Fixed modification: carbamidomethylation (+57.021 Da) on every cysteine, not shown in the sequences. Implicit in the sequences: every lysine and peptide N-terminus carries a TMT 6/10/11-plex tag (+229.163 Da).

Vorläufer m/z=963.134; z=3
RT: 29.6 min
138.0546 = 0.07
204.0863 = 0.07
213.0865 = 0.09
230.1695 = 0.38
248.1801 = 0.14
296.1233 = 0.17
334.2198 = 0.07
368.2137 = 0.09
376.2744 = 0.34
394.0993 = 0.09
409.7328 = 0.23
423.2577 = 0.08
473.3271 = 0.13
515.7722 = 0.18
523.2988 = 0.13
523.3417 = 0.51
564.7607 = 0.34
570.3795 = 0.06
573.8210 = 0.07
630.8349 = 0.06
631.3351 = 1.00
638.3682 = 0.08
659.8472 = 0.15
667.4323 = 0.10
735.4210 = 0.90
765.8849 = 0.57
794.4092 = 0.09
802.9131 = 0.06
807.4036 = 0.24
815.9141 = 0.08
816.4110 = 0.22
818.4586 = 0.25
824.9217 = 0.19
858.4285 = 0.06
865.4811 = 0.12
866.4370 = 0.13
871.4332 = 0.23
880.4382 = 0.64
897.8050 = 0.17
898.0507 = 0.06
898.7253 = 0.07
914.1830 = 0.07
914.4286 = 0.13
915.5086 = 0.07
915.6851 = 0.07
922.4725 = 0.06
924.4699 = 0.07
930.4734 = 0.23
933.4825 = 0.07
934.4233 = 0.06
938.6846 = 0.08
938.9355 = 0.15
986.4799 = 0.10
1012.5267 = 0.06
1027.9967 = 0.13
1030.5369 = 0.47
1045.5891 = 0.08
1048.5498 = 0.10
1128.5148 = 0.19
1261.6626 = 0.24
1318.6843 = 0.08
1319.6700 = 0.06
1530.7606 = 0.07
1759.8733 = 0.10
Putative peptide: EKEAETDGPDTQPDT(+79.97)PDFK
Probability correct: 0.99
Chemical formula: C113[13C]12H195N25[15N]3O47P; Monoisotopic mass: 2886.3781 Da; Explained intensity: 75%; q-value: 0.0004; Source protein: CXXC-type zinc finger protein 1 (cxxc1a, Q6PGZ4); Protein positions: 89-107; Protein's organism: Danio rerio; Stretches of unproven order: E1-E3, A4-E5, P9-D10, P13-D14
Peak labels: int. PD 213.0865, whole tag 230.1695, y4 2+ 368.2137, y1 376.2744, int. PDT(+79.97) 394.0993, y5-H3PO4 2+ 409.7328, b3 2+ 423.2577, y7-H3PO4 2+ 515.7722, b5 2+ 523.2988, y2 523.3417, y7 2+ 564.7607, b6 2+ 573.8210, b7 2+ 631.3351, y3 638.3682, b8 2+ 659.8472, y4 735.4210, b10 2+ 765.8849, b11-H2O 2+ 807.4036, b11 2+ 816.4110, y5-H3PO4 818.4586, b12-H2O 2+ 871.4332, b12 2+ 880.4382, prec-H3PO4 3+ 930.4734, y6-H3PO4 933.4825, b14 2+ 986.4799, b15-H3PO4 2+ 1027.9967, y7-H3PO4 1030.5369, b5 1045.5891, y7 1128.5148, b7 1261.6626, b8 1318.6843, b10 1530.7606, b12 1759.8733

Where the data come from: In terms of species, the sample is from Danio rerio. Sample details: material: liver; extract: IMAC phosphopeptide enrichment; tmt mix: wild type and elovl6 knockout livers. Peptides were generated by digestion with trypsin. Spectra were recorded on Q Exactive Plus using HCD fragmentation.